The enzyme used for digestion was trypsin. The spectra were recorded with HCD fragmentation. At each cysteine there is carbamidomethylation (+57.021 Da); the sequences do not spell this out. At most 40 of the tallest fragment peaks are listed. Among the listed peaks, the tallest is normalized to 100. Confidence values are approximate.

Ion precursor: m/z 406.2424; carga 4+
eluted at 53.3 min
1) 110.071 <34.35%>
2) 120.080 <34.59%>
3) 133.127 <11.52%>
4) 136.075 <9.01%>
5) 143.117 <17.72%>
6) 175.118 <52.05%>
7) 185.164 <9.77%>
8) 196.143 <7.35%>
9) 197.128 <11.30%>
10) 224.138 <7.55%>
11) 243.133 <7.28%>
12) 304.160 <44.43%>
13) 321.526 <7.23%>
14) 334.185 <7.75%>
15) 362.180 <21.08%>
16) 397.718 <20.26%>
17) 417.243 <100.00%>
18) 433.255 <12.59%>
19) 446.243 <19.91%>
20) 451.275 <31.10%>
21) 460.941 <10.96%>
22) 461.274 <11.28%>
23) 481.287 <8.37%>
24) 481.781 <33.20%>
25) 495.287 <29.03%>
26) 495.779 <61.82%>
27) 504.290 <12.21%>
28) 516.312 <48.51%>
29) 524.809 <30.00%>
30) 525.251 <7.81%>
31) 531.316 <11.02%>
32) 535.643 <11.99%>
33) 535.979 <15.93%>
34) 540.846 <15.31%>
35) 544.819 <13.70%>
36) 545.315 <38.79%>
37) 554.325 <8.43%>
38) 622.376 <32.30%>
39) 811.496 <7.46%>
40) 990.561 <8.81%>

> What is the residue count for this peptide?
The peptide has 13 residues.

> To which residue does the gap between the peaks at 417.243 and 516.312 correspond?
The distance between the peaks is 99.069, which fits the residue mass of valine (V), 99.068.

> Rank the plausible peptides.
- QLHYLRPVVVLER	confident

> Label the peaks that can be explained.
y3 (417.243); b8-NH3²⁺ (495.779); y1 (175.118); y4 (516.312); y2 (304.160); b9-NH3²⁺ (545.315); immonium H (110.071); y10²⁺ (622.376); b8-H2O²⁺ (495.287); b3-NH3 (362.180); b6-NH3²⁺ (397.718); b7-NH3²⁺ (446.243); y9²⁺ (540.846); b9-H2O²⁺ (544.819); int YLR (433.255); b8²⁺ (504.290); int PV (197.128); y11³⁺ iso1 (461.274); y11³⁺ (460.941); immonium Y (136.075); b2-H2O (224.138); y7 (811.496); int LE (243.133)

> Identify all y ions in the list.
y1, y2, y3, y4, y7, y9, y10 and y11.

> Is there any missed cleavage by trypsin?
It has none.